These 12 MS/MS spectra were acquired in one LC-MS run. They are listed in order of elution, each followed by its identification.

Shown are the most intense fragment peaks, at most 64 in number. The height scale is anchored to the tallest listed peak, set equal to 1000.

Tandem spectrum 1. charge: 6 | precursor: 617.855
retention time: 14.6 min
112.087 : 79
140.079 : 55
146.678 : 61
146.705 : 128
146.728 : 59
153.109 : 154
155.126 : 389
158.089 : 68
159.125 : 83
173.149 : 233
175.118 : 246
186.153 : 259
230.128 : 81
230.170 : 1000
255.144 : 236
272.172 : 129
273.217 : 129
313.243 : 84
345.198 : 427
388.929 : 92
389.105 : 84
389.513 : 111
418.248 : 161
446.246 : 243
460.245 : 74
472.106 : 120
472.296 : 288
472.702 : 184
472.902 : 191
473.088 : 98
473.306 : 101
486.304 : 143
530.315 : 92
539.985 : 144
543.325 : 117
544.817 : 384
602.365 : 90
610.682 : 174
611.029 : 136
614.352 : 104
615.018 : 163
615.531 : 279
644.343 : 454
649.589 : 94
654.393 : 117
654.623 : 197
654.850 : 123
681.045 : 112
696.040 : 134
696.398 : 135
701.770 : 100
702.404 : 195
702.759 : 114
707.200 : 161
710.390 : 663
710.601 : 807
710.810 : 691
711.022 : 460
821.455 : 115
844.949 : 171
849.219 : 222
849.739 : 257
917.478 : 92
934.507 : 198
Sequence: (tmt)-DTPAK(tmt)NAQK(tmt)SNQNGK(tmt)DSK(tmt)PSSTPR, good
Monoisotopic mass: 3701.0835 Da
Protein: Nucleophosmin (NPM1, P06748)
Observed mass: 3701.086 Da
Stretches of unproven order: P3-K5, A7-N11, Q12-N13, G14-D16, S17-K18, P19-S20, S21-T22
Peaks accounted for: y1 +R = 175.118, y2 +P = 272.172, y4 +ST = 460.245, y6 +PS = 644.343, y8++ +SK(tmt) = 544.817, y11+++ +GK(tmt)D = 539.985, b1 +(tmt)-D = 345.198, b2 +T = 446.246, b5++ +PAK(tmt) = 486.304, b6++ +N = 543.325, b11+++ = 615.018, y2-NH3 = 255.144, a2 = 418.248, int(GK(tmt)D) = 530.315, Imm-R-NH3 = 112.087, whole tag = 230.170

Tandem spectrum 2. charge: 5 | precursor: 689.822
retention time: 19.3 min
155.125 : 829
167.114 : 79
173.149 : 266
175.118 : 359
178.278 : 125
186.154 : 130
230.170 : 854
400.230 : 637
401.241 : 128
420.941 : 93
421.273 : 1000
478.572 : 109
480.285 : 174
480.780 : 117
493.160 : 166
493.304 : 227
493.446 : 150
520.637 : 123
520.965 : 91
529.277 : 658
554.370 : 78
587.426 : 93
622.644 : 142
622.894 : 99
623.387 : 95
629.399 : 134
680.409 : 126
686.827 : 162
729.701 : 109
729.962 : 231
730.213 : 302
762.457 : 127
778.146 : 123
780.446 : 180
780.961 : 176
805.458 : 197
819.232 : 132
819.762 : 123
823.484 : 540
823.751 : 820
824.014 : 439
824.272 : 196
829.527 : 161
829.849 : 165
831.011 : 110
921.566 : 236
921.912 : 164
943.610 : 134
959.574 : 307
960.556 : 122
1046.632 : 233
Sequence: (tmt)-K(tmt)AEGDAK(tmt)GDK(tmt)AK(tmt)VK(tmt)DEPQR, good
Monoisotopic mass: 3444.0641 Da
Observed mass: 3444.074 Da
Stretches of unproven order: A2-D5, A6-D9, K10-D15, P17-Q18
Peaks accounted for: y1 +R = 175.118, y3 +PQ = 400.230, y4 +E = 529.277, y10++ = 943.610, y10+++ = 629.399, y14+++ = 829.527, b1 +(tmt)-K(tmt) = 587.426, b5 = 959.574, b5++ = 480.285, b9++ = 780.446, b9+++ = 520.637, whole tag = 230.170

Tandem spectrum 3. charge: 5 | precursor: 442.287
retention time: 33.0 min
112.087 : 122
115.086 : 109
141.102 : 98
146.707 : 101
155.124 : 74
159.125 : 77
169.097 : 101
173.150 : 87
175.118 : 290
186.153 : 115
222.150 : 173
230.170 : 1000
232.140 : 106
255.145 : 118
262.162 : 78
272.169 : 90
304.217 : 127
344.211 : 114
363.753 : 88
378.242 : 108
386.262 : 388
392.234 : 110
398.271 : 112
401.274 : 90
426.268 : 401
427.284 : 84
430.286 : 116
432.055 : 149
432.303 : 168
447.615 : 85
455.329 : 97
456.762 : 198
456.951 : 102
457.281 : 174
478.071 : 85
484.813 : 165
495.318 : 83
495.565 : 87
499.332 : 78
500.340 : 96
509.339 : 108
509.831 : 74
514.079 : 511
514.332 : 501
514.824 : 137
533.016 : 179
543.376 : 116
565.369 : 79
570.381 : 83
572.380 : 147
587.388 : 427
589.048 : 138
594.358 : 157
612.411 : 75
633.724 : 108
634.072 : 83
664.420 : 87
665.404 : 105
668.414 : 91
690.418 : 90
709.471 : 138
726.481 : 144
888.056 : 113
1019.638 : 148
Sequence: (tmt)-GRPAATEVK(tmt)IPK(tmt)PR, firm
Monoisotopic mass: 2206.3882 Da
Observed mass: 2206.399 Da
Stretches of unproven order: G1-R2, P3-A4, V8-K9, P11-K12
Peaks accounted for: y1 +R = 175.118, y2 +P = 272.169, y4 +PK(tmt) = 726.481, y9+++ = 509.339, y10+++ +A = 533.016, y12+++ +PA = 589.048, b2++ +(tmt)-GR = 222.150, b6++ = 392.234, b7++ +E = 456.762, b9+++ +VK(tmt) = 456.951, y2-NH3 = 255.145, y3-NH3 = 612.411, b2-NH3 = 426.268, b3-NH3++ = 262.162, b4-NH3 = 594.358, b5-H2O = 664.420, b5-NH3 = 665.404, Imm-R-NH3 = 112.087, whole tag = 230.170

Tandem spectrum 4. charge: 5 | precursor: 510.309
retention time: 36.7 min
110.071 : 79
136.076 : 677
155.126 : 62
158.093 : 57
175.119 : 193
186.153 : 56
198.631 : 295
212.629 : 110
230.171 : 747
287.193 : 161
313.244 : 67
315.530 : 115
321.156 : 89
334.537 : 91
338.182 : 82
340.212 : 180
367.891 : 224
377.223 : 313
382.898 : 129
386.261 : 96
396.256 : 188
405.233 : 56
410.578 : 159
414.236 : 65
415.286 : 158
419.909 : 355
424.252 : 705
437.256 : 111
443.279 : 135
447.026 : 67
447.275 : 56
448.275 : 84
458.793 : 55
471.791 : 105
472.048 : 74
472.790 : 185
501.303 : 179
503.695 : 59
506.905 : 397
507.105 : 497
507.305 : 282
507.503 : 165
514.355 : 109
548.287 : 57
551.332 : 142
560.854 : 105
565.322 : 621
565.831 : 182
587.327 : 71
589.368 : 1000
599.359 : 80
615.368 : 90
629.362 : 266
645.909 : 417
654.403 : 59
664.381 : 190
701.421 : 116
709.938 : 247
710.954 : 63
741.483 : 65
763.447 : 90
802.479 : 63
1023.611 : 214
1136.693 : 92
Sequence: (tmt)-GHYK(tmt)GQQIGK(tmt)VVQVYR, firm
Monoisotopic mass: 2546.5054 Da
Observed mass: 2546.509 Da
Stretches of unproven order: V12-Q13
Peaks accounted for: y1 +R = 175.119, y2 +Y = 338.182, y3 +V = 437.256, y5 +VQ = 664.381, y6 +V = 763.447, y7++ +K(tmt) = 560.854, y8++ +G = 589.368, y9++ +I = 645.909, y10++ +Q = 709.938, y12++ +GQ = 802.479, y13+++ +K(tmt) = 654.403, b1 +(tmt)-G = 287.193, b2 +H = 424.252, b2++ = 212.629, b4++ +YK(tmt) = 472.790, b4+++ = 315.530, b5++ +G = 501.303, b5+++ = 334.537, b6+++ +Q = 377.223, b7++ +Q = 629.362, b7+++ = 419.909, y1-NH3 = 158.093, y2-NH3 = 321.156, y4-NH3 = 548.287, y10-NH3++ = 701.421, a2 = 396.256, precursor-NH3^5 = 506.905, int(K(tmt)G) = 415.286, int(GK(tmt)V) = 514.355, Imm-H = 110.071, Imm-Y = 136.076, whole tag = 230.171, precursor-NH3^5 iso1 = 507.105, precursor-NH3^5 iso2 = 507.305, precursor-NH3^5 iso3 = 507.503

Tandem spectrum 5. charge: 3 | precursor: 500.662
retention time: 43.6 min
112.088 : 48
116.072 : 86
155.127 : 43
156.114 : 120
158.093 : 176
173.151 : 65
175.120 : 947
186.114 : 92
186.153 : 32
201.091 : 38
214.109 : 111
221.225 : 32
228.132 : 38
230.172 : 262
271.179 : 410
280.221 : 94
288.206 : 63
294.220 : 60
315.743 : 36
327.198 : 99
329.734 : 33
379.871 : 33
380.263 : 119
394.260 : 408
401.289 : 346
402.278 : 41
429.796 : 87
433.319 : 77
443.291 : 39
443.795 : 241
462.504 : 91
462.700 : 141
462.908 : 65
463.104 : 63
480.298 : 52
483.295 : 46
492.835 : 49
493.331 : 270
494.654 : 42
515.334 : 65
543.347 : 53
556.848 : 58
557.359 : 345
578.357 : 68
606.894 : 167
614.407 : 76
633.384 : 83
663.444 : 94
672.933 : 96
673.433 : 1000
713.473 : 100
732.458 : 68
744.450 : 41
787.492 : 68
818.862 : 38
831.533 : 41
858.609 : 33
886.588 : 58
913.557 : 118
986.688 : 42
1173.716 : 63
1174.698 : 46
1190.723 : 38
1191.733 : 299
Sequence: (tmt)-K(tmt)AEVVQVIR, firm
Monoisotopic mass: 1498.9601 Da
Protein: Coiled-coil domain-containing protein 86 (CCDC86, Q9H6F5)
Observed mass: 1498.964 Da
Stretches of unproven order: none
Peaks accounted for: y1 +R = 175.120, y2 +I = 288.206, y4 +QV = 515.334, y5 +V = 614.407, y6 +V = 713.473, y8 +AE = 913.557, b1++ +(tmt)-K(tmt) = 294.220, b2++ +A = 329.734, b3++ +E = 394.260, b4 +V = 886.588, b4++ = 443.795, b5++ +V = 493.331, b6++ +Q = 557.359, b7++ +V = 606.894, b8++ +I = 663.444, y1-NH3 = 158.093, y2-NH3 = 271.179, precursor-H2O+++ = 494.654, Imm-R-NH3 = 112.088, whole tag = 230.172

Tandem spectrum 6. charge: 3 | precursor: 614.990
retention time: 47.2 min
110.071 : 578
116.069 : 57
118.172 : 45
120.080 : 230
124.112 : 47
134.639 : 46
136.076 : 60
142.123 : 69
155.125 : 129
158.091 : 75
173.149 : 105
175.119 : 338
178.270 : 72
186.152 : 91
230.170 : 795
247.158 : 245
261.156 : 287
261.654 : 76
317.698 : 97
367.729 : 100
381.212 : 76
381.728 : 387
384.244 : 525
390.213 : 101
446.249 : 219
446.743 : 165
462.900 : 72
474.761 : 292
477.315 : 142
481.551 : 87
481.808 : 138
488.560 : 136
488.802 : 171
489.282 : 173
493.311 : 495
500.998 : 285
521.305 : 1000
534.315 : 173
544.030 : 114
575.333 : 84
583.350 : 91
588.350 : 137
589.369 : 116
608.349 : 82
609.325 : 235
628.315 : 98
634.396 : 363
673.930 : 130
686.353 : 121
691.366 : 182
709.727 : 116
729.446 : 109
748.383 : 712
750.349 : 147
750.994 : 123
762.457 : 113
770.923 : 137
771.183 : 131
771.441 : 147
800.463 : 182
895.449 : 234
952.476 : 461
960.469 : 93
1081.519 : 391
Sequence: [+229.1629]-PGHLQEGFGCVVTNR, good
Observed mass: 1841.948 Da
Peaks accounted for: y1 +R = 175.119, y3 +TN = 390.213, y4 +V = 489.282, y5 +V = 588.350, y6 +C = 691.366, y7 +G = 748.383, y8 +F = 895.449, y9 +G = 952.476, y10 +E = 1081.519, b2 +[+229.1629]-PG = 384.244, b3 +H = 521.305, b3++ = 261.156, b4 +L = 634.396, b4++ = 317.698, b5 +Q = 762.457, b5++ = 381.728, b6++ +E = 446.249, b7++ +G = 474.761, b10++ +FGC = 628.315, y1-NH3 = 158.091, y14-NH3++ = 750.349, a3 = 493.311, precursor-NH3+++ = 609.325, Imm-H = 110.071, Imm-F = 120.080, whole tag = 230.170

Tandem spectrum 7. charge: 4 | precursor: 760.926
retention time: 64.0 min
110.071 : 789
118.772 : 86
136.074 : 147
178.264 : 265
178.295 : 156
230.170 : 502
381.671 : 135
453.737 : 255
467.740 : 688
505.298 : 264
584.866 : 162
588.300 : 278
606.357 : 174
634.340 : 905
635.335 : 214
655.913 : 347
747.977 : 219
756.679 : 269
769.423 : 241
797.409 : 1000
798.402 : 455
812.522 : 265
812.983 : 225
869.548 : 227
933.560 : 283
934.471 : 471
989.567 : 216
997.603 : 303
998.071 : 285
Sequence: (tmt)-FQEYHIQQNEALAAK(tmt)AGLLGQPR, good
Monoisotopic mass: 3039.6660 Da
Observed mass: 3039.675 Da
Stretches of unproven order: F1-Q2, I6-Q7, Q8-E10, A11-L12, K15-R23
Peaks accounted for: y9++ = 584.866, y11++ +AA = 655.913, y13++ +AL = 747.977, y16++ +QNE = 933.560, b2 +(tmt)-FQ = 505.298, b3 +E = 634.340, b4 +Y = 797.409, b5 +H = 934.471, b5++ = 467.740, b7++ +IQ = 588.300, a3 = 606.357, precursor-NH3++++ = 756.679, Imm-H = 110.071, Imm-Y = 136.074, whole tag = 230.170

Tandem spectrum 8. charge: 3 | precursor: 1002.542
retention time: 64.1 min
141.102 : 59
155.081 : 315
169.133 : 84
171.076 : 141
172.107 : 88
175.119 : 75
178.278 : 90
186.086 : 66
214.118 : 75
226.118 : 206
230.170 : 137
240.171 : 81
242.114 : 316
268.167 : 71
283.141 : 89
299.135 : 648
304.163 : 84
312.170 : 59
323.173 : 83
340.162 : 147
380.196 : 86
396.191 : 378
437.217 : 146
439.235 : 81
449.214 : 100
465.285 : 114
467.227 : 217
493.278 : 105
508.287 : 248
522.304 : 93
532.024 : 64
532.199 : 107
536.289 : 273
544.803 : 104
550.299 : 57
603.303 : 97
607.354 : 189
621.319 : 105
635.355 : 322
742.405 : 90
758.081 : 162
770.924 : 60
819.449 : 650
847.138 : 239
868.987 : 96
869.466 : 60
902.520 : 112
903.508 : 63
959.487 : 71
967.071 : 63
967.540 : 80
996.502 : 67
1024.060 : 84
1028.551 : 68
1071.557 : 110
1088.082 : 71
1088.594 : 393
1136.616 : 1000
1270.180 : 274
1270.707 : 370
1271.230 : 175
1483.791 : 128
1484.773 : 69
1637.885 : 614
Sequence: (ac)-AGAGPAPGLPGAGGPVVPGPGAGIPGK(tmt)SGEER, good
Monoisotopic mass: 3004.5933 Da
Protein: RNA-binding protein 42 (RBM42, Q9BTD8)
Observed mass: 3004.604 Da
Stretches of unproven order: A1-G2, P7-L9, G11-A12, G13-V16, P20-I24, P25-E30
Peaks accounted for: y1 +R = 175.119, y2 +E = 304.163, y8 = 1088.594, y8++ = 544.803, y13 = 1483.791, y13++ = 742.405, y14++ +G = 770.924, y15 +P = 1637.885, y15++ = 819.449, y16++ +V = 868.987, y20++ = 1024.060, y22++ +GA = 1088.082, y23++ +P = 1136.616, y26++ +PGL = 1270.180, b2 +(ac)-AG = 171.076, b3 +A = 242.114, b4 +G = 299.135, b5 +P = 396.191, b6 +A = 467.227, b12 = 959.487, y8-NH3 = 1071.557, y8-NH3++ = 536.289, b6-H2O = 449.214, a3 = 214.118, int(GP) = 155.081, int(GAG) = 186.086, int(AGP) = 226.118, int(PGL) = 268.167, int(GAGP) = 283.141, int(GPAP) = 323.173, int(PGAGG) = 340.162, int(PGPGA) = 380.196, int(PGAGGP) = 437.217, int(PGLPGA) = 493.278, whole tag = 230.170

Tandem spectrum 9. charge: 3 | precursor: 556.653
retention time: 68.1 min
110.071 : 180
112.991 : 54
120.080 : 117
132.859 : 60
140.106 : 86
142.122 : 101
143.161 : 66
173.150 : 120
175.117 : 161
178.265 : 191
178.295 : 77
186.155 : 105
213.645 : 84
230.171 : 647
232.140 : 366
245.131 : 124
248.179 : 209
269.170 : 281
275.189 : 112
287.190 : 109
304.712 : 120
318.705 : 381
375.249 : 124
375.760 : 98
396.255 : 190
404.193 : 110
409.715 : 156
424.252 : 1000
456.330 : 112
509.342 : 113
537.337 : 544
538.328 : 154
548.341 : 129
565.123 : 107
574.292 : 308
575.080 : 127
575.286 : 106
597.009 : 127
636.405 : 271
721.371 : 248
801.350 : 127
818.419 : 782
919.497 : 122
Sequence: (tmt)-GHLVLTPFGIGDGR, firm
Monoisotopic mass: 1666.9358 Da
Protein: Zinc finger protein 48 (ZNF48, Q96MX3)
Observed mass: 1666.937 Da
Stretches of unproven order: G9-I10, G11-D12
Peaks accounted for: y1 +R = 175.117, y2 +G = 232.140, y4 +GD = 404.193, y6 +GI = 574.292, y7 +F = 721.371, y8 +P = 818.419, y8++ = 409.715, b1 +(tmt)-G = 287.190, b2 +H = 424.252, b3 +L = 537.337, b3++ = 269.170, b4 +V = 636.405, b4++ = 318.705, b5++ +L = 375.249, a2 = 396.255, a3 = 509.342, int(PF) = 245.131, Imm-H = 110.071, Imm-F = 120.080, whole tag = 230.171

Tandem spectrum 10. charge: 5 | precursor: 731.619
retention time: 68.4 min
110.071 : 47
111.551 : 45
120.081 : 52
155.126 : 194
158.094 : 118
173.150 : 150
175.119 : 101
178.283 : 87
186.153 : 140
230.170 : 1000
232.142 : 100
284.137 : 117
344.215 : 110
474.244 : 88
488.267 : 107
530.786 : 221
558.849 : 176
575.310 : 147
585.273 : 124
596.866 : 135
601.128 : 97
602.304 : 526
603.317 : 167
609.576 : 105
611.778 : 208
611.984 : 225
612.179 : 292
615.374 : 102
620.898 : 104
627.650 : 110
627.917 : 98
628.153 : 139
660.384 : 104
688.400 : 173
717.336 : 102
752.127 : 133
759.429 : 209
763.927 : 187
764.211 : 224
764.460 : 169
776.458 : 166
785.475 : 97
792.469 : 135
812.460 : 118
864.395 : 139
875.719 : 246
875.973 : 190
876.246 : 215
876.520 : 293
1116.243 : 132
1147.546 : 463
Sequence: (tmt)-NGSSLAK(tmt)IYTEAK(tmt)K(tmt)VPWFDQQNGR, firm
Monoisotopic mass: 3653.0501 Da
Protein: Histone H1.10 (H1-10, Q92522)
Observed mass: 3653.059 Da
Stretches of unproven order: G2-S3, L5-A6, Y9-V15, P16-W17, Q21-N22
Peaks accounted for: y1 +R = 175.119, y2 +G = 232.142, y4 +QN = 474.244, y5 +Q = 602.304, y6 +D = 717.336, y7 +F = 864.395, y9 +PW = 1147.546, b1 +(tmt)-N = 344.215, b3 +GS = 488.267, b4 +S = 575.310, b6 +LA = 759.429, b7++ +K(tmt) = 558.849, b8++ +I = 615.374, y1-NH3 = 158.094, y5-NH3 = 585.273, b9-NH3++ = 688.400, Imm-F = 120.081, whole tag = 230.170

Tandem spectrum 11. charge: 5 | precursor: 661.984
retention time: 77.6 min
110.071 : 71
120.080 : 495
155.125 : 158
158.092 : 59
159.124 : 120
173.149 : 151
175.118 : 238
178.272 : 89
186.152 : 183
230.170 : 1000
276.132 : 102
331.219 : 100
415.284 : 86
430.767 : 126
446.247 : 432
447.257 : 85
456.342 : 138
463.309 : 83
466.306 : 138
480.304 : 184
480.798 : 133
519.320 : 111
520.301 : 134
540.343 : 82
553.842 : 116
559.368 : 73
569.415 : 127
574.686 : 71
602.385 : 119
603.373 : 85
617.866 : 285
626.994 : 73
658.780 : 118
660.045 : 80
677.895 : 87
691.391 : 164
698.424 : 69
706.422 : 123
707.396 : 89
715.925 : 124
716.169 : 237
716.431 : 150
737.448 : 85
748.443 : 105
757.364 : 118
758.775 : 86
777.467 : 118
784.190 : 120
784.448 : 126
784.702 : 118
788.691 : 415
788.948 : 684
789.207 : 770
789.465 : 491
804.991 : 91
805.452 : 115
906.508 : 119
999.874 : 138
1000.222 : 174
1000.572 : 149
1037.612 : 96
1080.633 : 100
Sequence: [+229.1629]-TDGK[+229.1629]VFQFLNAK[+229.1629]CESAFLSK[+229.1629]R, good
Protein: Large ribosomal subunit protein eL24 (RPL24, P83731)
Observed mass: 3304.884 Da
Peaks accounted for: y1 +R = 175.118, y7 = 1037.612, y7++ = 519.320, y12++ = 906.508, b1 +[+229.1629]-T = 331.219, b2 +D = 446.247, b4++ +GK[+229.1629] = 430.767, b5++ +V = 480.304, b6++ +F = 553.842, b7++ +Q = 617.866, b8++ +F = 691.391, y1-NH3 = 158.092, y3-NH3 = 602.385, y10-NH3++ = 805.452, Imm-F = 120.080, whole tag = 230.170

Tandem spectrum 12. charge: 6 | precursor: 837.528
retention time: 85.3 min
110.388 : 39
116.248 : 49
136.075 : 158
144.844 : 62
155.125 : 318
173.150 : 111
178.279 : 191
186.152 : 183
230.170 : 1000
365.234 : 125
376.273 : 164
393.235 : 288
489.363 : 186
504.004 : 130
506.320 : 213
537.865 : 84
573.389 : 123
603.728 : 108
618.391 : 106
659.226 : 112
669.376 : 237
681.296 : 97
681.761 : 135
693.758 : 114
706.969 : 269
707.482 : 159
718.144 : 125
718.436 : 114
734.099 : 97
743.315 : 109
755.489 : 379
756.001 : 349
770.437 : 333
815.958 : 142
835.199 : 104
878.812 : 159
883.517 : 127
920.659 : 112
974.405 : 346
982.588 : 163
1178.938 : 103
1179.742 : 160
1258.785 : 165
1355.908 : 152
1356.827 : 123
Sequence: (tmt)-YLYTLVITDK(tmt)EK(tmt)AEK(tmt)LK(tmt)QSLPPGLAVK(tmt)ELK(tmt), good
Monoisotopic mass: 5019.1147 Da
Observed mass: 5019.124 Da
Stretches of unproven order: I7-K15, L16-L20, P22-L24, V26-E28
Peaks accounted for: y1 +K(tmt) = 376.273, y2 +L = 489.363, y5++ +VK(tmt)E = 537.865, y6++ +A = 573.389, y9++ +PGL = 706.969, y10++ +P = 755.489, y10+++ = 504.004, b1 +(tmt)-Y = 393.235, b2 +L = 506.320, b3 +Y = 669.376, b4 +T = 770.437, b5 +L = 883.517, b6 +V = 982.588, b15++ = 1356.827, a1 = 365.234, Imm-Y = 136.075, whole tag = 230.170

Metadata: The study covers Homo sapiens and Rattus norvegicus. For digestion, Arg-C was used. Measured on Orbitrap Fusion Lumos (HCD).